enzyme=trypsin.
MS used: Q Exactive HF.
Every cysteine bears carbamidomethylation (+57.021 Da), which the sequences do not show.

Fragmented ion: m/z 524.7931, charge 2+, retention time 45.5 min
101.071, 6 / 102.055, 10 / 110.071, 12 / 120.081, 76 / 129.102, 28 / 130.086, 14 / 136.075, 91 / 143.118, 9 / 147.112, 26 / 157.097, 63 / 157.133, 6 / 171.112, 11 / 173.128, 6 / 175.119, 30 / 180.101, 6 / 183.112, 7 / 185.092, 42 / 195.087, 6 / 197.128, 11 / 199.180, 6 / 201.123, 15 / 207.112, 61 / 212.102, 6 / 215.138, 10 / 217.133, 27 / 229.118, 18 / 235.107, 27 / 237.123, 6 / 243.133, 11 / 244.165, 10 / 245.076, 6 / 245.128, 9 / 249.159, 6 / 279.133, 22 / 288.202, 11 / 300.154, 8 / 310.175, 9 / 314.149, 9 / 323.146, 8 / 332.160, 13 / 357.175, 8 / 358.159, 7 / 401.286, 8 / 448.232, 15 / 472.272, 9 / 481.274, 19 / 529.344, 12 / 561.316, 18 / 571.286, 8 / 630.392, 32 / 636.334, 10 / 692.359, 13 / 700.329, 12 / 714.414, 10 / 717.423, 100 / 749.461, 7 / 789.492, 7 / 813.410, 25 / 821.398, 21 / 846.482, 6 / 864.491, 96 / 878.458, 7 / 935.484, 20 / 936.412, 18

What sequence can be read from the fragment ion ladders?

Neutral mass 1047.572 Da (precursor m/z 524.7931, 2+).

y ions in order from the C-terminus, measured from water plus a proton (19.018):
y1 175.119: +156.101 = R
y2 288.202: +113.083 = L/I
y3 401.286: +113.084 = L/I
y4 529.344: +128.058 = Q
y5 630.392: +101.048 = T
y6 717.423: +87.031 = S
y7 864.491: +147.068 = F
The last y ion falls 184.09 short of MH+, which corresponds to a gap (could be P + S, in either order)

Reading from the N-terminal end, the b series starts at a proton (1.007):
b2 185.092: +184.085 = a gap (could be P + S, in either order)
b3 332.160: +147.068 = F

The steps fix (184.085 Da)FSTQLLR, where a mass stands for residues that they leave open. L is written for L/I.

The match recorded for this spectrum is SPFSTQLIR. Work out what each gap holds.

184.085 Da is SP, whose residues add up to 184.085.
The peptide's calculated mass is 1047.571 Da.

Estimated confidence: 0.99
Interpreted peaks: 101.071: immonium Q, 120.081: immonium F, 157.097: a2, 175.119: y1, 185.092: b2, 207.112: internal-FS-CO, 217.133: internal-PF-CO, 235.107: internal-FS, 245.128: internal-PF, 288.202: y2, 314.149: b3-H2O, 332.160: b3, 401.286: y3, 472.272: y8-H2O^2+, 481.274: y8^2+, 529.344: y4, 630.392: y5, 717.423: y6, 846.482: y7-H2O, 864.491: y7